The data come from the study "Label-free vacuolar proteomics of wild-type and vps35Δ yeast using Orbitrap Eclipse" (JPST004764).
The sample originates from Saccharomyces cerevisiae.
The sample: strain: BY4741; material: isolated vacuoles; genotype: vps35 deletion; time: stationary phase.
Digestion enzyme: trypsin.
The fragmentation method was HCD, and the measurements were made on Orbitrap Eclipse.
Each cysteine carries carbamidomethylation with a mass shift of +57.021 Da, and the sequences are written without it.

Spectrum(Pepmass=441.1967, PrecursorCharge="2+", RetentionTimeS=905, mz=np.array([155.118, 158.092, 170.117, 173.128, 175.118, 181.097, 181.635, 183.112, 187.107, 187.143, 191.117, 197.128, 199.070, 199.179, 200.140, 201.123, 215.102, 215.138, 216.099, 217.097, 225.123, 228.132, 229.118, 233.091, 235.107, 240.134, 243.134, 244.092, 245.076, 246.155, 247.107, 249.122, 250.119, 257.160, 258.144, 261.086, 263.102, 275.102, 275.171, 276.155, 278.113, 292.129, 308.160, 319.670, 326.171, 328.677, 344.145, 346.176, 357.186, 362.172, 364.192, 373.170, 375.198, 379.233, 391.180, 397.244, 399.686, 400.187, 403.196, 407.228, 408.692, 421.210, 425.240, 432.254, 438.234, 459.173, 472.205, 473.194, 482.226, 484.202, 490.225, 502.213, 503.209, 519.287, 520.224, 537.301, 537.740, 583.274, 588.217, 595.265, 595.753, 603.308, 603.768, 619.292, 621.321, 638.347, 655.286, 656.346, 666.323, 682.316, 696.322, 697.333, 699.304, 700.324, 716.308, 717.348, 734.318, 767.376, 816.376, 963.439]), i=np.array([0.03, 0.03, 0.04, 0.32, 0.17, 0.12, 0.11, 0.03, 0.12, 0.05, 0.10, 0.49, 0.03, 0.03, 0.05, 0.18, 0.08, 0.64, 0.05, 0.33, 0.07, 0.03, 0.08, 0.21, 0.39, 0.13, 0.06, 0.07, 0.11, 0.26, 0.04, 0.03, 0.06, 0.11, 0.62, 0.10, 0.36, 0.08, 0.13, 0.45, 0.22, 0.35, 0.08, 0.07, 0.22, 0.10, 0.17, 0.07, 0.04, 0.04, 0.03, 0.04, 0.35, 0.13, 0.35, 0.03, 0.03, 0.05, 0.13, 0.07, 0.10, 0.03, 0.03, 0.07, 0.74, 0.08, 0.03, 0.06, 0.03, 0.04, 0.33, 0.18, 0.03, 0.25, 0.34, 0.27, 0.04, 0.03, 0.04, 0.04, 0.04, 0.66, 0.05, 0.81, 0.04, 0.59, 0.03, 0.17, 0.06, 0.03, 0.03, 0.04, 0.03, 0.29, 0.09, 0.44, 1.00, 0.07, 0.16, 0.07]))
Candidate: FDVEDEK
Estimated probability: 99%
Alternatives: none found
Elemental formula: C38H56N8O16
Theoretical neutral mass: 880.3814 Da
Mass error: -2.9 ppm
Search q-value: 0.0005
Source protein: HSP70 co-chaperone SNL1 (SNL1, P40548)
Species: Saccharomyces cerevisiae
Neutral mass: 880.379 Da
Annotation: 235.107 -> a2, 258.144 -> y2-H2O, 263.102 -> b2, 276.155 -> y2, 344.145 -> int(DVE), 362.172 -> b3, 373.170 -> y3-H2O, 391.180 -> y3, 459.173 -> int(DVED), 502.213 -> y4-H2O, 520.224 -> y4, 619.292 -> y5, 716.308 -> y6-H2O, 734.318 -> y6